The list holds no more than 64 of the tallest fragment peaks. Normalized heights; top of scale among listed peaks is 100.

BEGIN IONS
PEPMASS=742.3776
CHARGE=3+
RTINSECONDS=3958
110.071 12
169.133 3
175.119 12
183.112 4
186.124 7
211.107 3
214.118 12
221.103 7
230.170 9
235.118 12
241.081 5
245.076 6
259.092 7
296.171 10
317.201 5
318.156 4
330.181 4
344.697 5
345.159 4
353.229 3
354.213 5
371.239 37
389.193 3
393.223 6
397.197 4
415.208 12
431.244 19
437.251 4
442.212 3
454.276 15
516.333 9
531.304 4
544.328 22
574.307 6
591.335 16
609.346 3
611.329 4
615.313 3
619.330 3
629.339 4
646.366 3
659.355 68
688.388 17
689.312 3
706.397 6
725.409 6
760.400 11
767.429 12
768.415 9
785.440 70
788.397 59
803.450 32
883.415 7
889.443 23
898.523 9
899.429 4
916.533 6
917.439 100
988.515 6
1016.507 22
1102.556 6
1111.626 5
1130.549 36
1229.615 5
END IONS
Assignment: [+229.1629]-SNLDEEVNVIPPHT[+79.9663]PVR [99%]
Calculated monoisotopic mass: 2224.1092 Da
Share of listed intensity explained: 82%
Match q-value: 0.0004
Source protein: Retinoblastoma-associated protein (RB1, P06400)
Protein positions: 360-376
Taxon: Homo sapiens
Precursor neutral mass: 2224.111 Da
Ions assigned: y1 175.12; y3 371.24; y3++ 186.12; y5 689.31; y5++ 345.16; y7 883.42; y7++ 442.21; b1 317.20; b2 431.24; b3 544.33; b4 659.36; b5 788.40; b6 917.44; b7 1016.51; b8 1130.55; b9 1229.62; y3-H2O 353.23; y3-NH3 354.21; y4-H3PO4 454.28; y5-H3PO4 591.34; y5-H3PO4++ 296.17; y6-H3PO4 688.39; y6-H3PO4++ 344.70; y7-H3PO4 785.44; y7-H3PO4++ 393.22; y8-H3PO4 898.52; y10-H3PO4 1111.63; b6-H2O 899.43; a3 516.33; a5 760.40; a6 889.44; a7 988.52; a8 1102.56; int(VN) 214.12; int(PH) 235.12; int(EE-H2O) 241.08; int(DE) 245.08; int(EE) 259.09; imm H 110.07; tag ion 230.17

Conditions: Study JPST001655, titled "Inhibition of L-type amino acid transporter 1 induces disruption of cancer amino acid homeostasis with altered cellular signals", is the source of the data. organism=Homo sapiens. Tryptic phosphopeptides enriched by Fe(III)-IMAC, TMT 10-plex labeled, mixed, high pH C18 fractionated; nano LC-MS/MS on Q Exactive, MS2-based TMT quantitation. Sample conditions: material: biliary tract cancer cells; strain: KKU-055; time: 30 min; extract: Fe(III)-IMAC phosphopeptide enrichment. The proteins had been digested by trypsin. MS used: Q Exactive.